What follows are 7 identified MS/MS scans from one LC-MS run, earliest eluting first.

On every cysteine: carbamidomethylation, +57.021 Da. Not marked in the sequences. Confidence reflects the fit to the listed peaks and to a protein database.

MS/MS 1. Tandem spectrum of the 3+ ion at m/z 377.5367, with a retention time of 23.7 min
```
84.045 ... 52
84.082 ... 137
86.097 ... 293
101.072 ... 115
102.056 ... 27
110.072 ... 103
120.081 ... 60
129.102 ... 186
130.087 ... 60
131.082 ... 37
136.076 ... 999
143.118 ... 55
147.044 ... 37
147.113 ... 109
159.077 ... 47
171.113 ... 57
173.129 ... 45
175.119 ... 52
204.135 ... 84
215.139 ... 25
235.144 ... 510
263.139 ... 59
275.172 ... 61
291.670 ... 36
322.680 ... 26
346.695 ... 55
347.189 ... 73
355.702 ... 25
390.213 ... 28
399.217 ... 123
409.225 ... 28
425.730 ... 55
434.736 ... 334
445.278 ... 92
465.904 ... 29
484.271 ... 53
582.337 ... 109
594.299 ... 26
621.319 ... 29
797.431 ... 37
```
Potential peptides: {"YVASQHGLAGK": "99%"}
Formula: C50H79N15O15
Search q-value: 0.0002
Observed mass: 1129.588 Da
Peak identities:
```
84.045 ... 52 <immonium Q-17>
84.082 ... 137 <immonium K-17>
86.097 ... 293 <immonium L/I>
101.072 ... 115 <immonium Q>
102.056 ... 27 <unassigned>
110.072 ... 103 <immonium H>
120.081 ... 60 <unassigned>
129.102 ... 186 <y1-18>
130.087 ... 60 <y1-17>
131.082 ... 37 <int AS-28>
136.076 ... 999 <immonium Y>
143.118 ... 55 <int VA-28>
147.044 ... 37 <unassigned>
147.113 ... 109 <y1>
159.077 ... 47 <int AS>
171.113 ... 57 <int VA>
173.129 ... 45 <unassigned>
175.119 ... 52 <unassigned>
204.135 ... 84 <y2>
215.139 ... 25 <unassigned>
235.144 ... 510 <a2>
263.139 ... 59 <b2>
275.172 ... 61 <y3>
291.670 ... 36 <y6^2+>
322.680 ... 26 <unassigned>
346.695 ... 55 <unassigned>
347.189 ... 73 <y7-17^2+>
355.702 ... 25 <y7^2+>
390.213 ... 28 <y8-18^2+>
399.217 ... 123 <y8^2+>
409.225 ... 28 <unassigned>
425.730 ... 55 <y9-18^2+>
434.736 ... 334 <y9^2+>
445.278 ... 92 <y5>
465.904 ... 29 <unassigned>
484.271 ... 53 <y10^2+>
582.337 ... 109 <y6>
594.299 ... 26 <unassigned>
621.319 ... 29 <unassigned>
797.431 ... 37 <y8>
```

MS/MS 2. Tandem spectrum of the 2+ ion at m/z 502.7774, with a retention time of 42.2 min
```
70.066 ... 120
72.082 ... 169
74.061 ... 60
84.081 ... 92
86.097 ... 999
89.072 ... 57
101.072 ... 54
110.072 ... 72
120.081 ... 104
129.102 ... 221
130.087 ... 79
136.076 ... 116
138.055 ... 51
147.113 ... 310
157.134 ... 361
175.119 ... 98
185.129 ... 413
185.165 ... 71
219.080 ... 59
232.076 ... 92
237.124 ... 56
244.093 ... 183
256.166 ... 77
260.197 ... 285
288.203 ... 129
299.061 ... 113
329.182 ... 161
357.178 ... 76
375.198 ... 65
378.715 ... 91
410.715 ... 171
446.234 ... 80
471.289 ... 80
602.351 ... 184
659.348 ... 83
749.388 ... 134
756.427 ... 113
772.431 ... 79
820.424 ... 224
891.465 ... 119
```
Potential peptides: {"LAAM[+15.9949]VDAAVK": "99%"}
Formula: C43H77N11O14S
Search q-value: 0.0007
Observed mass: 1003.540 Da
Peak identities:
```
70.066 ... 120 <unassigned>
72.082 ... 169 <immonium V>
74.061 ... 60 <unassigned>
84.081 ... 92 <immonium K-17>
86.097 ... 999 <immonium L/I>
89.072 ... 57 <unassigned>
101.072 ... 54 <unassigned>
110.072 ... 72 <unassigned>
120.081 ... 104 <unassigned>
129.102 ... 221 <y1-18>
130.087 ... 79 <y1-17>
136.076 ... 116 <unassigned>
138.055 ... 51 <unassigned>
147.113 ... 310 <y1>
157.134 ... 361 <a2>
175.119 ... 98 <unassigned>
185.129 ... 413 <b2>
185.165 ... 71 <unassigned>
219.080 ... 59 <int AM[+15.9949]>
232.076 ... 92 <unassigned>
237.124 ... 56 <unassigned>
244.093 ... 183 <unassigned>
256.166 ... 77 <b3>
260.197 ... 285 <unassigned>
288.203 ... 129 <unassigned>
299.061 ... 113 <unassigned>
329.182 ... 161 <unassigned>
357.178 ... 76 <int VDAA>
375.198 ... 65 <y7^2+>
378.715 ... 91 <y8-64^2+>
410.715 ... 171 <y8^2+>
446.234 ... 80 <y9^2+>
471.289 ... 80 <unassigned>
602.351 ... 184 <y6>
659.348 ... 83 <unassigned>
749.388 ... 134 <y7>
756.427 ... 113 <y8-64>
772.431 ... 79 <unassigned>
820.424 ... 224 <y8>
891.465 ... 119 <y9>
```

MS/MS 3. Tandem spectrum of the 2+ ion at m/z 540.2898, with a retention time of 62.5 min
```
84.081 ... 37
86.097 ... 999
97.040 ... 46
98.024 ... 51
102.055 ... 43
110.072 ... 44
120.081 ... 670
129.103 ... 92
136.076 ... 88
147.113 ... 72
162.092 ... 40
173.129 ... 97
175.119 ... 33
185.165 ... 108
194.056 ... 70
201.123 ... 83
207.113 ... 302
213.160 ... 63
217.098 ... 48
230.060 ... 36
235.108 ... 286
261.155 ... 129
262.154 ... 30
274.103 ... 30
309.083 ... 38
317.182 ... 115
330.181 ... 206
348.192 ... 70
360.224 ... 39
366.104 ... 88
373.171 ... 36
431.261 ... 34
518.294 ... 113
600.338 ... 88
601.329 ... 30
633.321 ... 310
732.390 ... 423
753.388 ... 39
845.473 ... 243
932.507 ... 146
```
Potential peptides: {"FSIVDSAVNK": "99%"}
Formula: C48H78N12O16
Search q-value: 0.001
Observed mass: 1078.565 Da
Peak identities:
```
84.081 ... 37 <immonium K-17>
86.097 ... 999 <immonium L/I>
97.040 ... 46 <unassigned>
98.024 ... 51 <unassigned>
102.055 ... 43 <unassigned>
110.072 ... 44 <unassigned>
120.081 ... 670 <immonium F>
129.103 ... 92 <y1-18>
136.076 ... 88 <unassigned>
147.113 ... 72 <y1>
162.092 ... 40 <unassigned>
173.129 ... 97 <int SI-28>
175.119 ... 33 <unassigned>
185.165 ... 108 <int IV-28>
194.056 ... 70 <unassigned>
201.123 ... 83 <int SI>
207.113 ... 302 <a2>
213.160 ... 63 <int IV>
217.098 ... 48 <b2-18>
230.060 ... 36 <unassigned>
235.108 ... 286 <b2>
261.155 ... 129 <y2>
262.154 ... 30 <unassigned>
274.103 ... 30 <int DSA>
309.083 ... 38 <unassigned>
317.182 ... 115 <unassigned>
330.181 ... 206 <b3-18>
348.192 ... 70 <b3>
360.224 ... 39 <y3>
366.104 ... 88 <unassigned>
373.171 ... 36 <int VDSA>
431.261 ... 34 <y4>
518.294 ... 113 <y5>
600.338 ... 88 <unassigned>
601.329 ... 30 <unassigned>
633.321 ... 310 <y6>
732.390 ... 423 <y7>
753.388 ... 39 <unassigned>
845.473 ... 243 <y8>
932.507 ... 146 <y9>
```

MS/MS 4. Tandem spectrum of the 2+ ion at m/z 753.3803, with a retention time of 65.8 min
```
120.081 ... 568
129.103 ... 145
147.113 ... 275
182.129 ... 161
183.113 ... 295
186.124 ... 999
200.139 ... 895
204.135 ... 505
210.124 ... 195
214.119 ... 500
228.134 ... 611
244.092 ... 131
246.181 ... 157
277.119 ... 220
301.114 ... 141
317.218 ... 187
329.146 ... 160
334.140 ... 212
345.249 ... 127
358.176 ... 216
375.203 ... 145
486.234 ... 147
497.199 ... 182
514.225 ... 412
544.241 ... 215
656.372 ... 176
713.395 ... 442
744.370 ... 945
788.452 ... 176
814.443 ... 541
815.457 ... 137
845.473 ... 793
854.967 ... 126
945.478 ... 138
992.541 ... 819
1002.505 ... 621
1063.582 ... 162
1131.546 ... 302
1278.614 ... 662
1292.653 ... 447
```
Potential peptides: {"QVFEGMTGPNQIGK": "90%"}
Formula: C65H104N18O21S
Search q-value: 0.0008
Observed mass: 1504.746 Da
Peak identities:
```
120.081 ... 568 <immonium F>
129.103 ... 145 <y1-18>
147.113 ... 275 <y1>
182.129 ... 161 <unassigned>
183.113 ... 295 <unassigned>
186.124 ... 999 <y2-18>
200.139 ... 895 <a2>
204.135 ... 505 <y2>
210.124 ... 195 <b2-18>
214.119 ... 500 <unassigned>
228.134 ... 611 <b2>
244.092 ... 131 <unassigned>
246.181 ... 157 <unassigned>
277.119 ... 220 <int FE>
301.114 ... 141 <unassigned>
317.218 ... 187 <y3>
329.146 ... 160 <unassigned>
334.140 ... 212 <int FEG>
345.249 ... 127 <unassigned>
358.176 ... 216 <b3-17>
375.203 ... 145 <b3>
486.234 ... 147 <b4-18>
497.199 ... 182 <unassigned>
514.225 ... 412 <unassigned>
544.241 ... 215 <b5-17>
656.372 ... 176 <y6>
713.395 ... 442 <y7>
744.370 ... 945 <precursor-18^2+>
788.452 ... 176 <unassigned>
814.443 ... 541 <y8>
815.457 ... 137 <unassigned>
845.473 ... 793 <unassigned>
854.967 ... 126 <unassigned>
945.478 ... 138 <y9>
992.541 ... 819 <unassigned>
1002.505 ... 621 <y10>
1063.582 ... 162 <unassigned>
1131.546 ... 302 <y11>
1278.614 ... 662 <y12>
1292.653 ... 447 <unassigned>
```

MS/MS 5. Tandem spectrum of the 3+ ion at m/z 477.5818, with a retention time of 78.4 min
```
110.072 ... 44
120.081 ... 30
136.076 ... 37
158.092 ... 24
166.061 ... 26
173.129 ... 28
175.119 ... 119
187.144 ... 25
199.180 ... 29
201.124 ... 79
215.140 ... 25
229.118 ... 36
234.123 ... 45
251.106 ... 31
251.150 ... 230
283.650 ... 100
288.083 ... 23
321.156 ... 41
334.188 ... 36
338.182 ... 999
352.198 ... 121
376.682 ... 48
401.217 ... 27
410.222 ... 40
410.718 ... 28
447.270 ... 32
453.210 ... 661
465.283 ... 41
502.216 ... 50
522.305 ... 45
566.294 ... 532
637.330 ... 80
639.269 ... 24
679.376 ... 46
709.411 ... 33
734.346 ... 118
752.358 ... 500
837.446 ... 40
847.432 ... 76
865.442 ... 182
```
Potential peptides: {"LHTLGDDLLDYR": "99%"}
Formula: C63H99N17O21
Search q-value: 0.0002
Observed mass: 1429.724 Da
Peak identities:
```
110.072 ... 44 <immonium H>
120.081 ... 30 <unassigned>
136.076 ... 37 <immonium Y>
158.092 ... 24 <y1-17>
166.061 ... 26 <unassigned>
173.129 ... 28 <unassigned>
175.119 ... 119 <y1>
187.144 ... 25 <int TL-28>
199.180 ... 29 <unassigned>
201.124 ... 79 <int DL-28>
215.140 ... 25 <int TL>
229.118 ... 36 <int DL>
234.123 ... 45 <unassigned>
251.106 ... 31 <unassigned>
251.150 ... 230 <b2>
283.650 ... 100 <y4^2+>
288.083 ... 23 <int GDD>
321.156 ... 41 <y2-17>
334.188 ... 36 <b3-18>
338.182 ... 999 <y2>
352.198 ... 121 <b3>
376.682 ... 48 <b7^2+>
401.217 ... 27 <unassigned>
410.222 ... 40 <unassigned>
410.718 ... 28 <unassigned>
447.270 ... 32 <b4-18>
453.210 ... 661 <y3>
465.283 ... 41 <b4>
502.216 ... 50 <unassigned>
522.305 ... 45 <b5>
566.294 ... 532 <y4>
637.330 ... 80 <b6>
639.269 ... 24 <unassigned>
679.376 ... 46 <y5>
709.411 ... 33 <unassigned>
734.346 ... 118 <b7-18>
752.358 ... 500 <b7>
837.446 ... 40 <a8>
847.432 ... 76 <b8-18>
865.442 ... 182 <b8>
```

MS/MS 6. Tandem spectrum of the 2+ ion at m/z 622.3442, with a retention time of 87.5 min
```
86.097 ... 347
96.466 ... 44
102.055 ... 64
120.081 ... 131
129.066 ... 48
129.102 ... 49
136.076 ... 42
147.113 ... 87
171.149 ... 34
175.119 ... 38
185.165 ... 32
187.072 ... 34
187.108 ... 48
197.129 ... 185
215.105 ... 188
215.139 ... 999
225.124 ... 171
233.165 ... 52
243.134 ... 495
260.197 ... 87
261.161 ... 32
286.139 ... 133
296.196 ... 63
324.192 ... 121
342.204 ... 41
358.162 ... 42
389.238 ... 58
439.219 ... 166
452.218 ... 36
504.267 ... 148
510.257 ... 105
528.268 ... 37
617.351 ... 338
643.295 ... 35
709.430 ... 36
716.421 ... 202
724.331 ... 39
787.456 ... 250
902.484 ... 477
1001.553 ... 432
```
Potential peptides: {"EIVDAVLDELK": "99%"}
Formula: C55H94N12O20
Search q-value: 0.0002
Observed mass: 1242.674 Da
Peak identities:
```
86.097 ... 347 <immonium L/I>
96.466 ... 44 <unassigned>
102.055 ... 64 <a1>
120.081 ... 131 <unassigned>
129.066 ... 48 <unassigned>
129.102 ... 49 <y1-18>
136.076 ... 42 <unassigned>
147.113 ... 87 <y1>
171.149 ... 34 <unassigned>
175.119 ... 38 <unassigned>
185.165 ... 32 <unassigned>
187.072 ... 34 <int DA>
187.108 ... 48 <unassigned>
197.129 ... 185 <unassigned>
215.105 ... 188 <unassigned>
215.139 ... 999 <a2>
225.124 ... 171 <b2-18>
233.165 ... 52 <unassigned>
243.134 ... 495 <b2>
260.197 ... 87 <y2>
261.161 ... 32 <unassigned>
286.139 ... 133 <int VDA>
296.196 ... 63 <unassigned>
324.192 ... 121 <b3-18>
342.204 ... 41 <b3>
358.162 ... 42 <int LDE>
389.238 ... 58 <y3>
439.219 ... 166 <b4-18>
452.218 ... 36 <unassigned>
504.267 ... 148 <y4>
510.257 ... 105 <b5-18>
528.268 ... 37 <b5>
617.351 ... 338 <y5>
643.295 ... 35 <unassigned>
709.430 ... 36 <unassigned>
716.421 ... 202 <y6>
724.331 ... 39 <unassigned>
787.456 ... 250 <y7>
902.484 ... 477 <y8>
1001.553 ... 432 <y9>
```

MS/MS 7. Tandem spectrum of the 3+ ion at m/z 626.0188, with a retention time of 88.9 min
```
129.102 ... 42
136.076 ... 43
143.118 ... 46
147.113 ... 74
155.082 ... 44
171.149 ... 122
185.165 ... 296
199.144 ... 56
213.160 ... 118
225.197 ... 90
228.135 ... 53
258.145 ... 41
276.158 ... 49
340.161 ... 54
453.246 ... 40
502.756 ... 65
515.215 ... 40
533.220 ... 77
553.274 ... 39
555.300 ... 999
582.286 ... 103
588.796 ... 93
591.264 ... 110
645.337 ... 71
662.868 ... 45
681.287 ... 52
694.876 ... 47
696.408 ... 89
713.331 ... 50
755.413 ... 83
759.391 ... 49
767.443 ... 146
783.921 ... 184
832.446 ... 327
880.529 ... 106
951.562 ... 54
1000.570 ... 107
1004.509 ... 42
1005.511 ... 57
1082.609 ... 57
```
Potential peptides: {"LVPGGGALEMALAHALVEK": "99%"}
Formula: C84H142N22O24S
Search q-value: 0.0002
Observed mass: 1875.035 Da
Peak identities:
```
129.102 ... 42 <y1-18>
136.076 ... 43 <unassigned>
143.118 ... 46 <unassigned>
147.113 ... 74 <y1>
155.082 ... 44 <int PG>
171.149 ... 122 <unassigned>
185.165 ... 296 <a2>
199.144 ... 56 <unassigned>
213.160 ... 118 <b2>
225.197 ... 90 <unassigned>
228.135 ... 53 <unassigned>
258.145 ... 41 <y2-18>
276.158 ... 49 <y2>
340.161 ... 54 <int PGGGA>
453.246 ... 40 <int PGGGAL>
502.756 ... 65 <unassigned>
515.215 ... 40 <unassigned>
533.220 ... 77 <unassigned>
553.274 ... 39 <unassigned>
555.300 ... 999 <y17^3+>
582.286 ... 103 <unassigned>
588.796 ... 93 <unassigned>
591.264 ... 110 <unassigned>
645.337 ... 71 <unassigned>
662.868 ... 45 <y12^2+>
681.287 ... 52 <unassigned>
694.876 ... 47 <b15^2+>
696.408 ... 89 <y6>
713.331 ... 50 <unassigned>
755.413 ... 83 <y15^2+>
759.391 ... 49 <unassigned>
767.443 ... 146 <y7>
783.921 ... 184 <y16^2+>
832.446 ... 327 <y17^2+>
880.529 ... 106 <y8>
951.562 ... 54 <y9>
1000.570 ... 107 <unassigned>
1004.509 ... 42 <unassigned>
1005.511 ... 57 <unassigned>
1082.609 ... 57 <y10>
```

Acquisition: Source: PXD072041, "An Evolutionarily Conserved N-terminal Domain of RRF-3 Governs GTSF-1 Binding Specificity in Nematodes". The study covers Caenorhabditis briggsae and Pristionchus pacificus. The study tests whether the nematode GTSF-1 binds the RNA-dependent RNA polymerase RRF-3, rather than PIWI, across nematode species, and maps the binding domain. Immunoprecipitation with mass spectrometry of GTSF-1 from gravid adult lysates of C. briggsae and P. pacificus was compared with rabbit IgG control pull-downs or gtsf-1 deletion animals, with 4 biological replicates. Sample conditions: material: whole animals (gravid adults); genotype: wild type; treatment: IgG control (rabbit IgG); time: adult; extract: immunoprecipitation. The enzyme used for digestion was trypsin. Measured on Q Exactive Plus (HCD).